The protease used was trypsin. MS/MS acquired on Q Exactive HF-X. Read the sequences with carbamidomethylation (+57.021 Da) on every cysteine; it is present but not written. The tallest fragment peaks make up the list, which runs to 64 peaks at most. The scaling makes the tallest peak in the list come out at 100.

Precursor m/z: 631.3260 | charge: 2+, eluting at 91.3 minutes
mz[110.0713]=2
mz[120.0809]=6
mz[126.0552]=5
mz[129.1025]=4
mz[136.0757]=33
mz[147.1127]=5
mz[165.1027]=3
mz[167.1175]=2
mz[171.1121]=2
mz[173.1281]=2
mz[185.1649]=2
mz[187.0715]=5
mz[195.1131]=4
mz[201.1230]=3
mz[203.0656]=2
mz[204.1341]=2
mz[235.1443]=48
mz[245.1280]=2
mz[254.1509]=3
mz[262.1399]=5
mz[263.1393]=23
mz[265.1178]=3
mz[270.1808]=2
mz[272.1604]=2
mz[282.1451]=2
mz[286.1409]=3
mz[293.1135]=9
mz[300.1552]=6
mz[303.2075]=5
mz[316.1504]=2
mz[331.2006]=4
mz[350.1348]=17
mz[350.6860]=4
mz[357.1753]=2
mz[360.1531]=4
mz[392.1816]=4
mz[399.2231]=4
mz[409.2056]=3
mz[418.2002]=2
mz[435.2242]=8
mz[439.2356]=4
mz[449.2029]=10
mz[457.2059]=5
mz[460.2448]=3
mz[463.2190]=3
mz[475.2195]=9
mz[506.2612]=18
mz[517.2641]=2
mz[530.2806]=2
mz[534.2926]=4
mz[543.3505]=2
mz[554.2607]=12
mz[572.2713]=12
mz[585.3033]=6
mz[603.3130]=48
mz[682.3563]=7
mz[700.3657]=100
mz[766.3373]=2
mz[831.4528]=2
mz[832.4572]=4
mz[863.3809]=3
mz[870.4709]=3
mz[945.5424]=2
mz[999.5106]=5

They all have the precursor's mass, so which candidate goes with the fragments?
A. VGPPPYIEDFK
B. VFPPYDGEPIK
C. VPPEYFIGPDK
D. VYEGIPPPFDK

Option D.

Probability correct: 99%
Identified fragments: [(700.3657, "y_6"), (603.3130, "y_5"), (235.1443, "a_2"), (136.0757, "imm. Y"), (263.1393, "b_2"), (506.2612, "y_4"), (350.1348, "internal YEG"), (554.2607, "internal PPPFD"), (449.2029, "b_4"), (293.1135, "internal YE"), (682.3563, "y_6-H2O"), (300.1552, "internal EGI"), (120.0809, "imm. F"), (585.3033, "y_5-H2O"), (457.2059, "internal PPFD"), (187.0715, "internal EG"), (147.1127, "y_1"), (999.5106, "y_9"), (262.1399, "y_2"), (195.1131, "internal PP"), (350.6860, "y_6++"), (129.1025, "y_1-H2O"), (392.1816, "b_3"), (360.1531, "internal PFD"), (439.2356, "internal PPPF"), (463.2190, "internal YEGI"), (265.1178, "internal YE-CO"), (870.4709, "y_8"), (409.2056, "y_3"), (167.1175, "internal PP-CO"), (171.1121, "internal GI"), (282.1451, "internal EGI-H2O"), (245.1280, "b_2-H2O")]